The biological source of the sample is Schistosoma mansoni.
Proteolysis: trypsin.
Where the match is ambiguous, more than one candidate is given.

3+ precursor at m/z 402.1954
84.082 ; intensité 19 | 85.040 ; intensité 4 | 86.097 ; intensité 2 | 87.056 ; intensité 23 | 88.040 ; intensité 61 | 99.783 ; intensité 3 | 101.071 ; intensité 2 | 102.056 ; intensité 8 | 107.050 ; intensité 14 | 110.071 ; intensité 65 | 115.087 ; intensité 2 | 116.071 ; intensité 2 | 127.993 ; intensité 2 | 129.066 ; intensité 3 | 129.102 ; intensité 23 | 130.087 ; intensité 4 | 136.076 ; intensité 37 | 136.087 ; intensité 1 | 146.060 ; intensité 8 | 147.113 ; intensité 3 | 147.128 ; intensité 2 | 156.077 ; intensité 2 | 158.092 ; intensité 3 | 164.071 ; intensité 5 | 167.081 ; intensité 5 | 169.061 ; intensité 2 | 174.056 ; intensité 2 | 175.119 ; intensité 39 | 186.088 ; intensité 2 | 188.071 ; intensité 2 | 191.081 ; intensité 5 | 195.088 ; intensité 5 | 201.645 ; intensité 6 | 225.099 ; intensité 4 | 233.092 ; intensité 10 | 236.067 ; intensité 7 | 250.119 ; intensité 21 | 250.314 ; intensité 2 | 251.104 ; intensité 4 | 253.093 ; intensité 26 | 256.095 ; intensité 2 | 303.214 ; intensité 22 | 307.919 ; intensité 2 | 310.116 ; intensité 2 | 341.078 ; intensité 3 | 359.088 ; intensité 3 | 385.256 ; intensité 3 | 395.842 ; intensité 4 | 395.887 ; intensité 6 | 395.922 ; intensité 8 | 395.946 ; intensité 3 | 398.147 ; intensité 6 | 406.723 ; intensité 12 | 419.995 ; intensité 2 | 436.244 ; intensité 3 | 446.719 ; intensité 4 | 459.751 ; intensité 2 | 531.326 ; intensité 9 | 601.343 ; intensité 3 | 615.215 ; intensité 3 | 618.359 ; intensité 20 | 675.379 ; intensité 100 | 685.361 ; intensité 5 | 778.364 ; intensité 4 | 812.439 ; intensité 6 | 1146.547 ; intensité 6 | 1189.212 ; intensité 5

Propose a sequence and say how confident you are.
NYDHGSEVKR (99%)

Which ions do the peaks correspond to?
| m/z | ion |
|---|---|
| 675.379 | y6 |
| 110.071 | imm H |
| 88.040 | imm D |
| 175.119 | y1 |
| 136.076 | imm Y |
| 253.093 | DH internal |
| 87.056 | a1 |
| 303.214 | y2 |
| 250.119 | a2 |
| 618.359 | y5 |
| 84.082 | imm K-NH3 |
| 406.723 | y7^2+ |
| 531.326 | y4 |
| 102.056 | imm E |
| 201.645 | y3^2+ |
| 812.439 | y7 |
| 195.088 | HG internal |
| 225.099 | DH-CO internal |
| 158.092 | y1-NH3 |
| 385.256 | y3-NH3 |
| 310.116 | DHG internal |